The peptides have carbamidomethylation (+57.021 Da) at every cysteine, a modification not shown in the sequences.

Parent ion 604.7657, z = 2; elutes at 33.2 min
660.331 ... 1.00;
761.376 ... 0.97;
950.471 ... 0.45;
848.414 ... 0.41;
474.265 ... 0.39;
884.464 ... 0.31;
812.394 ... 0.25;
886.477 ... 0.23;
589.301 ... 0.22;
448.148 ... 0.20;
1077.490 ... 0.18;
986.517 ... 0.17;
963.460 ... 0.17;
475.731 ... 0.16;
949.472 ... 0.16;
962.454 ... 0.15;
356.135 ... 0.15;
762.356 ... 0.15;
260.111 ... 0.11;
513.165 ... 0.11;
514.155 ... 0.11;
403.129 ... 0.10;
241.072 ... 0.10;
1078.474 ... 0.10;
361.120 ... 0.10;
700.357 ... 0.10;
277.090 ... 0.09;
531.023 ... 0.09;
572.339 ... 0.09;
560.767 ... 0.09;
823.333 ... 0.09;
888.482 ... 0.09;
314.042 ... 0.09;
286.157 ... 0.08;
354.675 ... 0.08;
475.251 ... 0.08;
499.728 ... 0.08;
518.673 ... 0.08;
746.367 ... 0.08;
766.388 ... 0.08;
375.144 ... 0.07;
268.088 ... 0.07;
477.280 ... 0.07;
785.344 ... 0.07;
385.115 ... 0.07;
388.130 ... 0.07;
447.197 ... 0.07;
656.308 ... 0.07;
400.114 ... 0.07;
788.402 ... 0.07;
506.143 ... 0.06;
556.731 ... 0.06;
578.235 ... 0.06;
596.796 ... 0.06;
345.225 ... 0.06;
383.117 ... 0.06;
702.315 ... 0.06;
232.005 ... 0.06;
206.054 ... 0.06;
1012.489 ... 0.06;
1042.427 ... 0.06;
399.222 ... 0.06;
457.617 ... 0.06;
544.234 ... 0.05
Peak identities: y3 = 345.225, y4 = 474.265, y5 = 589.301, y6 = 660.331, y7 = 761.376, y8 = 848.414, y9 = 962.454, y10 = 1077.490, b3 = 361.120, b4 = 448.148, y9 iso1 = 963.460
Putative IDs:
1. MDNSTADEAVR	very strong
Share of listed intensity explained: 42%
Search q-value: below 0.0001
From protein: Eukaryotic translation initiation factor 3 subunit M (eif3m, Q09722)
Location: 202-212
Protein's organism: Schizosaccharomyces pombe
Measured neutral mass: 1207.517 Da

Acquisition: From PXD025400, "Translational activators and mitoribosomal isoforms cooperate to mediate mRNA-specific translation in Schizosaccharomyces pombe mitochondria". The sample was sourced from Schizosaccharomyces pombe 927. The sample: material: mitochondria; extract: anti-cMyc immunoprecipitate. Digestion enzyme: trypsin. Which instrument? timsTOF Pro.